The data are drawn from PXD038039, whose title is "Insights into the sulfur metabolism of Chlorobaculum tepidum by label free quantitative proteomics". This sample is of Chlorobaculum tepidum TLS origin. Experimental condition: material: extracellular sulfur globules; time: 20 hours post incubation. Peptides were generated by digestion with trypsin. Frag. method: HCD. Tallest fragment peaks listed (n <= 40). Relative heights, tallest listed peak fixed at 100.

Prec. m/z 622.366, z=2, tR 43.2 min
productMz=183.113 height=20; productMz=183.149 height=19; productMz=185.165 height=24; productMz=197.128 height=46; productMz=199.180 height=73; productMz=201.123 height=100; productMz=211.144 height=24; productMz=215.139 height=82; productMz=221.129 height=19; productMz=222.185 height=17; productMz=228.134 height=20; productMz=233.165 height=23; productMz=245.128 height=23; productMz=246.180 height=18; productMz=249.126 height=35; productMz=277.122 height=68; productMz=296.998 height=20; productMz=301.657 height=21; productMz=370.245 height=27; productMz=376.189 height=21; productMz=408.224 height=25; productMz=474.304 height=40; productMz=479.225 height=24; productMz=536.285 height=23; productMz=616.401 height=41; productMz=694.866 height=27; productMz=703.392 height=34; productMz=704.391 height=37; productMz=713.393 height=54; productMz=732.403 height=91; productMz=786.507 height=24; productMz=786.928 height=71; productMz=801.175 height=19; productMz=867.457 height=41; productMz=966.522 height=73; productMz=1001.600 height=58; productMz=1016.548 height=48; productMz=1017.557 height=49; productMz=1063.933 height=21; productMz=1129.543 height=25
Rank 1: ELGGTGLGLSIVK (probable)
Modified residues: none
Chemical formula: C55H98N14O18
Share of listed intensity explained: 17%
Bond coverage: 4 of 12
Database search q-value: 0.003
Source protein: histidine kinase (CT0658, Q8KEM9)
Annotated peaks: [(246.180, "y2"), (616.401, "y6"), (786.507, "y8"), (1001.600, "y11"), (867.457, "b10-H2O"), (215.139, "a2")]
Probably mixed in: IIGGGLPVGAFGGK, 2+, precursor 621.86. Ions: y4 408.224, y6 536.285, y8 732.403, y12 1016.548